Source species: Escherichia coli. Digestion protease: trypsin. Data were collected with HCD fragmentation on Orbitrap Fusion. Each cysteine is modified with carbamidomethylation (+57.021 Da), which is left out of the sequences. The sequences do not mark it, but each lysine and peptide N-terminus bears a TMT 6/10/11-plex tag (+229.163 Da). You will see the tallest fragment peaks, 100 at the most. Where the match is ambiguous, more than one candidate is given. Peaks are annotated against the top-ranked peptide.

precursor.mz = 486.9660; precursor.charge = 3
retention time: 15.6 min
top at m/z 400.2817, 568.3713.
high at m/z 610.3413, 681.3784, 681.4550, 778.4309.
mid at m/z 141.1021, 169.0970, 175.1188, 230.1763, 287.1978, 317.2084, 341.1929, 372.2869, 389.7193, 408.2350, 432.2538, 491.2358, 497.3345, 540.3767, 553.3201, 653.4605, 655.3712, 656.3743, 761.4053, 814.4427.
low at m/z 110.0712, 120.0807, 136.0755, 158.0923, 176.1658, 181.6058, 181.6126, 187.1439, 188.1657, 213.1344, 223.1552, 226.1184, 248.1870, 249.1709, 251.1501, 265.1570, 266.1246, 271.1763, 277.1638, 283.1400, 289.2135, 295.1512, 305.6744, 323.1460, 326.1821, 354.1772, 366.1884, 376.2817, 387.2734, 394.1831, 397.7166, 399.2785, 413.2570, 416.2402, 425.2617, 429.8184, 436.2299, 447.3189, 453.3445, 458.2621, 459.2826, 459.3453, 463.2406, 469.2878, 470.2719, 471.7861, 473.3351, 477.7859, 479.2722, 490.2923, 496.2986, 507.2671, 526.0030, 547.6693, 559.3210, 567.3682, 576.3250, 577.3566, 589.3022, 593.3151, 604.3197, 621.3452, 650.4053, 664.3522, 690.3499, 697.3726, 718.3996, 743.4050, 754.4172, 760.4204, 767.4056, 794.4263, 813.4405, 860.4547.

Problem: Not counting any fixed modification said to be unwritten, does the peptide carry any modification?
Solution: Nope.

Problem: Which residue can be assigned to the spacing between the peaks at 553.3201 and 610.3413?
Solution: It works out to 57.0212, which fits glycine (G) (residue mass 57.0215).

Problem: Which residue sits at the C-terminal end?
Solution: R = arginine.

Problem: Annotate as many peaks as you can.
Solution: {"175.1188": "y(1) +R", "425.2617": "y(3) +HI", "213.1344": "y(3)++", "496.2986": "y(4) +A", "553.3201": "y(5) +G", "277.1638": "y(5)++", "610.3413": "y(6) +G", "305.6744": "y(6)++", "681.3784": "y(7) +A", "341.1929": "y(7)++", "778.4309": "y(8) +P", "389.7193": "y(8)++", "681.4550": "b(5)", "158.0923": "y(1)-NH3", "271.1763": "y(2)-NH3", "408.2350": "y(3)-NH3", "479.2722": "y(4)-NH3", "593.3151": "y(6)-NH3", "664.3522": "y(7)-NH3", "761.4053": "y(8)-NH3", "141.1021": "int PA-CO", "169.0970": "int PA", "223.1552": "int HI-CO", "226.1184": "int PAG", "251.1501": "int HI", "266.1246": "int GAH", "283.1400": "int PAGG", "323.1460": "int GGAH", "354.1772": "int PAGGA", "491.2358": "int PAGGAH", "110.0712": "H immonium"}

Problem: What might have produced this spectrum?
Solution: GIPALPAGGAHIR
Confidence in the match: 0.99

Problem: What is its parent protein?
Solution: Chaperone protein HscA (hscA, P0A6Z2), residues 458 to 470.